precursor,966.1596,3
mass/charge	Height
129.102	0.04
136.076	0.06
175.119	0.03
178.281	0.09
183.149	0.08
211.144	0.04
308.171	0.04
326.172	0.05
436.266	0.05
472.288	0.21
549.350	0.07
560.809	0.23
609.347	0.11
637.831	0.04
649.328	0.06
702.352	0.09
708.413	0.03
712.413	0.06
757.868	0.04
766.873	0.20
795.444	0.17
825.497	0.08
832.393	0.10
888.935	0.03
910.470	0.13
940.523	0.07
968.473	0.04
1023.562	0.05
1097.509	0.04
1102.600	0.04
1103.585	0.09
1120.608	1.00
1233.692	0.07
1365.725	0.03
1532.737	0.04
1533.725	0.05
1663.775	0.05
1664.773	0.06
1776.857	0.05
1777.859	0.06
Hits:
- KAHVLYIDYGNEEMIPIDSVHPLSR 0.99
Modified residues: none
Chemical formula: C130H202N34O39S
Monoisotopic mass: 2895.4589 Da
Mass error: -0.7 ppm
Backbone bonds with an ion: 18 of 24
Source protein: Tudor domain-containing protein 1 (Tdrd1, Q99MV1)
Residues: 338-362
Protein's organism: Mus musculus
Fragment matches: 136.08: immonium Y; 175.12: y1; 183.15: int. IP-CO; 211.14: int. IP; 308.17: int. AHV; 326.17: int. PID; 436.27: b4; 472.29: y4; 549.35: b5; 560.81: y10^2; 609.35: y5; 637.83: b11^2; 649.33: int. PIDSVH; 702.35: b12^2; 708.41: y6; 712.41: b6; 757.87: b13-H2O^2; 766.87: b13^2; 795.44: y7; 825.50: b7; 832.39: b14^2; 888.94: b15^2; 910.47: y8; 940.52: b8; 1023.56: y9; 1102.60: y10-H2O; 1103.59: b9; 1120.61: y10; 1233.69: y11; 1532.74: b13; 1663.78: b14; 1664.77: b14 13C; 1776.86: b15; 1777.86: b15 13C

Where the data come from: In terms of species, the sample is from Mus musculus. The study asks how the NMD endonuclease SMG6 acts in male germ cells and whether it links to the chromatoid body and the piRNA pathway. Testis lysates from adult mice were immunoprecipitated with anti-SMG6, anti-SMG7 or rabbit IgG control, and the bound proteins were identified by mass spectrometry. Sample conditions: material: chromatoid body from testis; genotype: control (Smg6 floxed, Ngn3-Cre negative); extract: DDX4 immunoprecipitation (chromatoid body isolation). Protein digestion was performed with trypsin. Fragmentation by HCD; spectra measured on LTQ Orbitrap Elite.